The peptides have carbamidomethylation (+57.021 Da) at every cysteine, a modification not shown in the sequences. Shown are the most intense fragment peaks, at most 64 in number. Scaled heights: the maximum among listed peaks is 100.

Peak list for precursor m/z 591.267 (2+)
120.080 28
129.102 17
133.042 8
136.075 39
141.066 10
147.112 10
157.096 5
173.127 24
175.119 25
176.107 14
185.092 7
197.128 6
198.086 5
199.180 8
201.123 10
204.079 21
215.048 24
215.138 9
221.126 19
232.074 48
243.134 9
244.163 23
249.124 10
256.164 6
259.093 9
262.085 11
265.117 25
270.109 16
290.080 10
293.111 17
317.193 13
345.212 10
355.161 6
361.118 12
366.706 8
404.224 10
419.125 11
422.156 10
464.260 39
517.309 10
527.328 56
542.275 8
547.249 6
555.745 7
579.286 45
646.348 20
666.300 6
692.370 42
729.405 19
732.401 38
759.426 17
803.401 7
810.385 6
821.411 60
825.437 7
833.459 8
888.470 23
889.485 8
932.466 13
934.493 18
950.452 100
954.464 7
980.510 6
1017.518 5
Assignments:
950.452	y8
821.411	y7
232.074	b2
579.286	y5
692.370	y6
464.260	y4
120.080	immonium F
175.119	y1
204.079	a2
317.193	y3
361.118	b3
419.125	internal-CEE
133.042	immonium C(cam)
803.401	y7-H2O
555.745	y9^2
Proposed peptide: ACEELDFAAR
Est. probability: 99%
Bond coverage: 8 of 9; Protein: NUP160 middle TPR domain-containing protein (npp-6, Q8T8M4); Location: 567-576; Organism: Caenorhabditis elegans; Order taken from the database: none

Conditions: The biological source of the sample is Caenorhabditis elegans. Conditions of this sample: material: embryos; treatment: heat stress (26 °C); extract: GFP-Trap immunoprecipitation. The protease used was trypsin. Peptides were fragmented with HCD and the spectra were recorded on Orbitrap Exploris 480.